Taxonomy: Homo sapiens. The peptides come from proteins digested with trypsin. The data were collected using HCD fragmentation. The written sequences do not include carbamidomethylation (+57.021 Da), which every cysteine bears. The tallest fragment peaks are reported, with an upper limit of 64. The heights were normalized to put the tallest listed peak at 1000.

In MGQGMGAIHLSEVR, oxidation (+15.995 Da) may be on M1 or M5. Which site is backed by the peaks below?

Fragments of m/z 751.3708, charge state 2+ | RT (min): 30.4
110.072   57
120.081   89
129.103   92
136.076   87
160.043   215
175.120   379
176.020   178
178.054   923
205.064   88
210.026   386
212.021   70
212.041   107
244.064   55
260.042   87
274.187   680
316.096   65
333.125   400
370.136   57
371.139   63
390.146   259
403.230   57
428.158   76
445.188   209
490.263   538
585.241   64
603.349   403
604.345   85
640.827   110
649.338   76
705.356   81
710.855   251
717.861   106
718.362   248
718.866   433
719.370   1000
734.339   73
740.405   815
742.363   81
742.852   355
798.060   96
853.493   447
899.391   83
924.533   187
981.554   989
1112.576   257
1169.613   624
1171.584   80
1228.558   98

M1 is the modified position, so the peptide reads M(+15.99)GQGMGAIHLSEVR. b(3) at 333.125, b(4) at 390.146 and y(11) at 1169.613 can be explained by M1 but not by M5.

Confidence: firm, 99%
Annotation:
prec-CH4SO²⁺	719.370
y(9)	981.554
y(6)	740.405
y(2)	274.187
y(11)	1169.613
y(4)	490.263
y(7)	853.493
y(5)	603.349
b(3)	333.125
y(1)	175.120
prec-NH3²⁺	742.852
b(4)	390.146
y(10)	1112.576
y(8)	924.533
y(12)-NH3²⁺	640.827
b(12)	1228.558
b(2)	205.064
b(9)	899.391
prec-H2O²⁺	742.363
y(12)²⁺	649.338
b(3)-NH3	316.096
H immonium	110.072
y(3)	403.230